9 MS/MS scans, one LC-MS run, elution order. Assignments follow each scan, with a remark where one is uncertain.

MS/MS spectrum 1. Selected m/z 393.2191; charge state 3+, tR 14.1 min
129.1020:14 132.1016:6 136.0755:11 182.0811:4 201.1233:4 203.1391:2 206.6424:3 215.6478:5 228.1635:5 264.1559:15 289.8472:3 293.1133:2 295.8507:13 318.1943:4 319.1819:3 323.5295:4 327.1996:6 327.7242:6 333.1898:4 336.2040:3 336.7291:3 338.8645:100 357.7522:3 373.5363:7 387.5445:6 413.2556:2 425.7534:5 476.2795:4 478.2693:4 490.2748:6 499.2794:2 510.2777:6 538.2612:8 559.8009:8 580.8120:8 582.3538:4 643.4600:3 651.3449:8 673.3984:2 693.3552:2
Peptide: RVRDLAREY [confident]
Cleavages seen: 4 of 8
Measured neutral mass: 1176.635 Da
Peak annotations: 264.1559 = b4++, 136.0755 = Imm-Y, 651.3449 = y5, 538.2612 = y4, 387.5445 = parent-NH3+++, 510.2777 = b4-NH3, 490.2748 = b8-NH3++, 425.7534 = b7-NH3++, 182.0811 = y1, 206.6424 = b3++, 293.1133 = y2-H2O

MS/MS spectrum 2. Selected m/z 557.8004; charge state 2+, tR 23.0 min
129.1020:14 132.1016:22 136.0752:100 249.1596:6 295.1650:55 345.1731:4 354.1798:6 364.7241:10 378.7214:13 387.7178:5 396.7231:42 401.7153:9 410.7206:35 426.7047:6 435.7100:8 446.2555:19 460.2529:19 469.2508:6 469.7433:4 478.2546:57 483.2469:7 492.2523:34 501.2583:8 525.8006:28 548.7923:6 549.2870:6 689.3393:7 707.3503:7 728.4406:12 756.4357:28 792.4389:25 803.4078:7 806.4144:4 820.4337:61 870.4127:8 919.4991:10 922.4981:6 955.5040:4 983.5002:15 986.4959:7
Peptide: KM(+15.99)RTSSIYL [confident]
Cleavages seen: 4 of 8
Measured neutral mass: 1113.586 Da
Peak annotations: 136.0752 = Imm-Y, 820.4337 = b7, 295.1650 = y2, 410.7206 = b7++, 492.2523 = b8++, 525.8006 = parent-CH4SO++, 756.4357 = b7-CH4SO, 792.4389 = a7, 132.1016 = y1, 983.5002 = b8, 919.4991 = b8-CH4SO, 401.7153 = b7-H2O++, 803.4078 = b7-NH3, 483.2469 = b8-H2O++, 986.4959 = y8, 707.3503 = b6, 689.3393 = b6-H2O, 354.1798 = b6++, 549.2870 = parent-NH3++, 548.7923 = parent-H2O++, 922.4981 = y8-CH4SO, 955.5040 = a8, 345.1731 = b6-H2O++

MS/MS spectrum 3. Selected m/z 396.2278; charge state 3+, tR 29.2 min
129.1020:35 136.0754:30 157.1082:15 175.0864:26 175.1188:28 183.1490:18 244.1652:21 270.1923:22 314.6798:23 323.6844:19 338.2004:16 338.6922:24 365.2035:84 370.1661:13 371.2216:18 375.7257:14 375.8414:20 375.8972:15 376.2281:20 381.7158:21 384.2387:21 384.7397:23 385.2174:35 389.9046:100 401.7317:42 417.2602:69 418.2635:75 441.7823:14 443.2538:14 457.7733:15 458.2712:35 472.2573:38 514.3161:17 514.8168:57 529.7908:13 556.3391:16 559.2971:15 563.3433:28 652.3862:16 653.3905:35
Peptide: no confident match
Measured neutral mass: 1185.662 Da

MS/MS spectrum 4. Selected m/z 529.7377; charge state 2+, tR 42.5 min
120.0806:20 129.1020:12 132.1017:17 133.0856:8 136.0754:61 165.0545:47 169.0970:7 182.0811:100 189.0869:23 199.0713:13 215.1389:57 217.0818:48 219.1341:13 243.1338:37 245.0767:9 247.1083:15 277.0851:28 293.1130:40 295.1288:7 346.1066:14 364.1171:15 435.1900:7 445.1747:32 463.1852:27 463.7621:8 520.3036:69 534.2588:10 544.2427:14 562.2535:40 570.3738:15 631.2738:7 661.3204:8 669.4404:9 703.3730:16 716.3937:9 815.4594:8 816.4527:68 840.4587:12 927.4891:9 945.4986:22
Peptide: M(+15.99)ESVVVSEY [confident]
Cleavages seen: 6 of 8
Measured neutral mass: 1057.461 Da
Peak annotations: 182.0811 = y1, 136.0754 = Imm-Y, 562.2535 = b5, 293.1130 = y2-H2O, 445.1747 = b4-H2O, 277.0851 = b2, 463.1852 = b4, 364.1171 = b3, 544.2427 = b5-H2O, 346.1066 = b3-H2O, 534.2588 = a5, 661.3204 = b6, 435.1900 = a4

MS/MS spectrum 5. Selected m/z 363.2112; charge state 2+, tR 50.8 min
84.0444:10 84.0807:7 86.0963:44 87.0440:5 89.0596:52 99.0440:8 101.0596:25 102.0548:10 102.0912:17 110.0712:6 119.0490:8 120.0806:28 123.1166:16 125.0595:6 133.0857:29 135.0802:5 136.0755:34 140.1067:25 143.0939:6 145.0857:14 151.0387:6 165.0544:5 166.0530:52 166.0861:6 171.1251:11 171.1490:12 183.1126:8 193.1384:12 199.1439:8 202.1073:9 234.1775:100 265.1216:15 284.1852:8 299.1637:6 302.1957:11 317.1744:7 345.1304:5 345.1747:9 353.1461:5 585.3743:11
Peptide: unknown
Measured neutral mass: 724.408 Da

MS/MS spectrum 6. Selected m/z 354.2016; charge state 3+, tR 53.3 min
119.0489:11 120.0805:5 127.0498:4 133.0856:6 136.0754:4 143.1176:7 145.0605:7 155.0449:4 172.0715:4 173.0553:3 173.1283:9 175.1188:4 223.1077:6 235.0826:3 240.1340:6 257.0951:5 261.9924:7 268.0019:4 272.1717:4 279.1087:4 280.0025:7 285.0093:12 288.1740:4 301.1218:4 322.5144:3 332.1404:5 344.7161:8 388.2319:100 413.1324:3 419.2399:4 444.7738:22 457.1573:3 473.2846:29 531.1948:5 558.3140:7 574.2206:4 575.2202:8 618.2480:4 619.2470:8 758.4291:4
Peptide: DGISIRFPR [confident]
Cleavages seen: 8 of 8
Measured neutral mass: 1059.583 Da
Peak annotations: 388.2319 = y6++, 473.2846 = y8++, 444.7738 = y7++, 344.7161 = y5++, 145.0605 = a2, 558.3140 = y4-NH3, 120.0805 = Imm-F, 155.0449 = b2-H2O, 758.4291 = y6-NH3, 288.1740 = y4++, 419.2399 = y3, 175.1188 = y1, 272.1717 = y2, 173.0553 = b2

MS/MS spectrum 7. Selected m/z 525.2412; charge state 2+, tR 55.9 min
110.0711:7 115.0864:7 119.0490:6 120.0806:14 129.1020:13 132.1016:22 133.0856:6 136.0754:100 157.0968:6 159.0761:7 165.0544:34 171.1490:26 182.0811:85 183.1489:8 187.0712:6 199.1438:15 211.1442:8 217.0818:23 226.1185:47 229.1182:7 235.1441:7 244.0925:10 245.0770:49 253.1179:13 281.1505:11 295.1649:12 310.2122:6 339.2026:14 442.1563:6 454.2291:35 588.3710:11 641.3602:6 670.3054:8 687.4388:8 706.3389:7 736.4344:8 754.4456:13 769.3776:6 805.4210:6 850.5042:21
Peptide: DEVPQIDAY [confident]
Cleavages seen: 4 of 8
Measured neutral mass: 1048.468 Da
Peak annotations: 136.0754 = Imm-Y, 182.0811 = y1, 245.0770 = b2, 226.1185 = internal-PQ, 454.2291 = internal-EVPQ, 217.0818 = a2, 339.2026 = internal-PQI, 253.1179 = y2, 706.3389 = y6, 229.1182 = internal-EV, 159.0761 = internal-DA-CO, 187.0712 = internal-DA

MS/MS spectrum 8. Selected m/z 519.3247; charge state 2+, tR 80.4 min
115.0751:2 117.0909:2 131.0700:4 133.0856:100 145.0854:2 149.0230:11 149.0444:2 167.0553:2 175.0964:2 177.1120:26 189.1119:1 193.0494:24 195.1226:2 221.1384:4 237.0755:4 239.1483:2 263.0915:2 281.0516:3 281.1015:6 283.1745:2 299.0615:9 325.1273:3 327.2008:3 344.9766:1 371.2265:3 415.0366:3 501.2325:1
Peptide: unassigned
Measured neutral mass: 1036.635 Da

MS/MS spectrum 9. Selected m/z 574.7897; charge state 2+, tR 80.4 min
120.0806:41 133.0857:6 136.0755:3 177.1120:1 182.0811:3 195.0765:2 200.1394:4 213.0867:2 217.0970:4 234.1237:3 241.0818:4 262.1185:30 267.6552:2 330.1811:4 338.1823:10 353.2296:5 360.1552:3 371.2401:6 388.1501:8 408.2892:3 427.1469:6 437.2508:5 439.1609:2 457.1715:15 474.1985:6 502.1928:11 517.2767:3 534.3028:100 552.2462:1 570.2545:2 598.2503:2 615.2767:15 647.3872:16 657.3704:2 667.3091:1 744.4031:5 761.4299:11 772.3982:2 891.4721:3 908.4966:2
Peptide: (-17.03)-QEFNLPVRY [confident]
Cleavages seen: 7 of 8
Measured neutral mass: 1147.565 Da
Peak annotations: 534.3028 = y4, 120.0806 = Imm-F, 262.1185 = internal-FN, 647.3872 = y5, 615.2767 = b5, 761.4299 = y6, 502.1928 = b4, 338.1823 = y2, 388.1501 = b3, 474.1985 = a4, 437.2508 = y3, 353.2296 = internal-PVR, 744.4031 = y6-NH3, 241.0818 = b2, 136.0755 = Imm-Y, 234.1237 = internal-FN-CO, 360.1552 = a3, 517.2767 = y4-NH3, 891.4721 = y7-NH3, 182.0811 = y1, 267.6552 = y4++, 213.0867 = a2, 908.4966 = y7, 598.2503 = b5-NH3

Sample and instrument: Source organism: Homo sapiens. Experimental condition: strain: LP-1; material: cell line MHC class I immunopeptides; extract: 20% acetonitrile C18 elution. No protease was added before measurement. The mass spectrometer used was Q Exactive, with HCD as the fragmentation method.